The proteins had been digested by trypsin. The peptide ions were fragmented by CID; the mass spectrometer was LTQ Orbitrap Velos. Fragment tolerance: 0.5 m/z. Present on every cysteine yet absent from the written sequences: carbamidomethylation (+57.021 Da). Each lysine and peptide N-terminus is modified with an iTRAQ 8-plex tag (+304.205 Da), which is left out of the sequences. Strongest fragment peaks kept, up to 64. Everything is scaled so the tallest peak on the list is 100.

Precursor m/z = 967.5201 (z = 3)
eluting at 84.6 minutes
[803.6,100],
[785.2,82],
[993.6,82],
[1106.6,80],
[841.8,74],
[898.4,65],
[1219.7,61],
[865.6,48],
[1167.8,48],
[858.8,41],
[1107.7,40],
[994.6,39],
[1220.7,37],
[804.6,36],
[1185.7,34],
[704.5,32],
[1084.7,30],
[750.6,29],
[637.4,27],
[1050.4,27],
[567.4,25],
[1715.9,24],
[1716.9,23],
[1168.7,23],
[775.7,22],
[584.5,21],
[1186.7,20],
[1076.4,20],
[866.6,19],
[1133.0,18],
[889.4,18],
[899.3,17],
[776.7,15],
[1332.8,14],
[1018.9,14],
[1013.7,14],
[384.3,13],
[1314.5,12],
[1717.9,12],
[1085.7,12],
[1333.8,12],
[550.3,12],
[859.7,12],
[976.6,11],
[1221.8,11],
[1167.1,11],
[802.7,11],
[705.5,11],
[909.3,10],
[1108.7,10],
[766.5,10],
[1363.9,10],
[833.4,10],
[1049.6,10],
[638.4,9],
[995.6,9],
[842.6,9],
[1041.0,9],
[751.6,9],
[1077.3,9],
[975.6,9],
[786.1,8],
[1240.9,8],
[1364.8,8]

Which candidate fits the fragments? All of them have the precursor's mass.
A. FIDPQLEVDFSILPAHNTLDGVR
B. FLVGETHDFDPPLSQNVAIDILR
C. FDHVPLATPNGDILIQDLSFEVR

C. How many b and y ions does each candidate match? 4 for A, 5 for B and 27 for C.

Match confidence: 99%
Matched peaks: 550.3 [y4] | 637.4 [y5] | 750.6 [y6] | 865.6 [y7] | 993.6 [y8] | 1106.6 [y9] | 1219.7 [y10] | 1332.8 [y11] | 1715.9 [y15] | 858.8 [y15(2+)] | 909.3 [y16(2+)] | 1049.6 [y19(2+)] | 567.4 [b2] | 704.5 [b3] | 803.6 [b4] | 1013.7 [b6] | 1084.7 [b7] | 1185.7 [b8] | 785.2 [b12(2+)] | 841.8 [b13(2+)] | 898.4 [b14(2+)] | 1018.9 [b16(2+)] | 1076.4 [b17(2+)] | 1133.0 [b18(2+)] | 1314.5 [b21(2+)] | 1363.9 [b22(2+)] | 975.6 [y8-H2O] | 976.6 [y8-NH3] | 1240.9 [b20-H2O(2+)] | 1167.8 [y21(2+) or b8-H2O] | 638.4 [y5 13C] | 705.5 [b3 13C] | 751.6 [y6 13C] | 804.6 [b4 13C] | 866.6 [y7 13C] | 994.6 [y8 13C] | 1085.7 [b7 13C] | 1107.7 [y9 13C] | 1186.7 [b8 13C] | 1220.7 [y10 13C] | 1333.8 [y11 13C] | 1716.9 [y15 13C]